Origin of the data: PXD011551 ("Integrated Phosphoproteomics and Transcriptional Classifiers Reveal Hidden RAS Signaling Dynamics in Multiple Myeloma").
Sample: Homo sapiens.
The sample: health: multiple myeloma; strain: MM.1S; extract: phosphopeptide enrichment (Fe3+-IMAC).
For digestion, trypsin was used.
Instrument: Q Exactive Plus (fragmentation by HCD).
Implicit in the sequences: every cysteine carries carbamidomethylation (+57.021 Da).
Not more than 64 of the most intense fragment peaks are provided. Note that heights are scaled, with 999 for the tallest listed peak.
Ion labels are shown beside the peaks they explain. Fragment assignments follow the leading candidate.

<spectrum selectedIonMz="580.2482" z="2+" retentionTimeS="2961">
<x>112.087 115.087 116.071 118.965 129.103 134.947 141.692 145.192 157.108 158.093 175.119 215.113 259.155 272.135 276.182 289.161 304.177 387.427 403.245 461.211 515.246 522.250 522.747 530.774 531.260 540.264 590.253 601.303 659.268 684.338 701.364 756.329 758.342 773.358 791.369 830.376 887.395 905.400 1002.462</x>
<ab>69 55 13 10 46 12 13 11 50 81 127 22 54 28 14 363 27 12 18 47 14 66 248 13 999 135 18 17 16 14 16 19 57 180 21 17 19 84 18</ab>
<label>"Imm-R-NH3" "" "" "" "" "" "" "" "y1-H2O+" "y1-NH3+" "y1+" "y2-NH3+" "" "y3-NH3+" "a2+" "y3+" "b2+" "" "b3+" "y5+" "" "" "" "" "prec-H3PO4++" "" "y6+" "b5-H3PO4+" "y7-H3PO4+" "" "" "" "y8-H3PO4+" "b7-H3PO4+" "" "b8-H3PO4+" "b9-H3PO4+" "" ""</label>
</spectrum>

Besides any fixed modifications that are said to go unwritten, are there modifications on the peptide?
Yes, it carries phosphorylation on S4.

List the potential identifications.
RFVS(ph)EGDGGR (high)